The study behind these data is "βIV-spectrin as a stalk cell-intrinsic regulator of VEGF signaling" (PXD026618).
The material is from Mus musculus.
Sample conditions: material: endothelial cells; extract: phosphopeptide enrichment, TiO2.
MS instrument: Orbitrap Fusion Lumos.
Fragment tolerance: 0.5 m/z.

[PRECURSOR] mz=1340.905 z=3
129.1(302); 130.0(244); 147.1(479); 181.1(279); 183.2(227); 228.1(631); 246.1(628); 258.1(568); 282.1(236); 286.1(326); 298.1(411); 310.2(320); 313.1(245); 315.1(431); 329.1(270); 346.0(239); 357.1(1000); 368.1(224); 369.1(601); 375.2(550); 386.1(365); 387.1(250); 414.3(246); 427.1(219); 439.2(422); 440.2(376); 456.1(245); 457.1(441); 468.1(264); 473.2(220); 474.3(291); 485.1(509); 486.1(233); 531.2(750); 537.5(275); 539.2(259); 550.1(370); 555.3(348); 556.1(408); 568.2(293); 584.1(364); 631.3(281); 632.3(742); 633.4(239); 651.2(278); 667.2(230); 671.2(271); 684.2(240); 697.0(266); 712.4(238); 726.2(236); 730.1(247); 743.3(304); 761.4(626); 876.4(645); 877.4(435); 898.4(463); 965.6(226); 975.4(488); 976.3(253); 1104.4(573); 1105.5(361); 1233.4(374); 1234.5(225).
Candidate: no reliable match
Neutral mass: 4019.693 Da